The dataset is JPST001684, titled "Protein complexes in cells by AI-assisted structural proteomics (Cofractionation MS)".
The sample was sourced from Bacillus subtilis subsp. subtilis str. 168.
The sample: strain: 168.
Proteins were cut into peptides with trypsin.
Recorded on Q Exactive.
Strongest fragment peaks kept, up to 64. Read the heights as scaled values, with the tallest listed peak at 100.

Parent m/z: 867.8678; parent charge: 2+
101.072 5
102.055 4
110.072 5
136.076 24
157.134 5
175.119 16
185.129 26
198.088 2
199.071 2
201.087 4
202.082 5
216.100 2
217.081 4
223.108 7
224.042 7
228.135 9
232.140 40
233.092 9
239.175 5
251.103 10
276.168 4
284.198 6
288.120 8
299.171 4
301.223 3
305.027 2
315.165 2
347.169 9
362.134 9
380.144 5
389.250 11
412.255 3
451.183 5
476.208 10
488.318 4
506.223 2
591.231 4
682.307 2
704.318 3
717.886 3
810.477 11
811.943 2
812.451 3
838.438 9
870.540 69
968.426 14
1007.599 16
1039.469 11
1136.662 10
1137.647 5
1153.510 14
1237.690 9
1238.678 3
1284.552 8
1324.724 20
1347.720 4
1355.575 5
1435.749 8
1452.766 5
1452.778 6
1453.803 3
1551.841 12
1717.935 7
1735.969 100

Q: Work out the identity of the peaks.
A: y1 +R (175.119), y2 +G (232.140), y3 +N(+0.98) (347.169), y4 +E (476.208), y5 +D (591.231), y6 +L (704.318), y8 +TY (968.426), y9 +A (1039.469), y10 +N (1153.510), y11 +M (1284.552), y12 +A (1355.575), b2 +YS (251.103), b3 +E (380.144), b4 +A (451.183), b2-H2O (233.092), b3-H2O (362.134), a2 (223.108), SEA internal (288.120), immonium E (102.055), immonium Y (136.076)

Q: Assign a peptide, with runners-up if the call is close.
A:
1) YSEAMNATYLDEN(+0.98)GR (prob. 99%)

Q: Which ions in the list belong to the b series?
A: b2, b3 and b4.

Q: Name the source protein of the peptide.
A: Proline--tRNA ligase (proS, O31755), residues 418 to 432.

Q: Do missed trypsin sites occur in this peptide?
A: Missed cleavages: none.

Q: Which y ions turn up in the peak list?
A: y1, y2, y3, y4, y5, y6, y8, y9, y10, y11 and y12.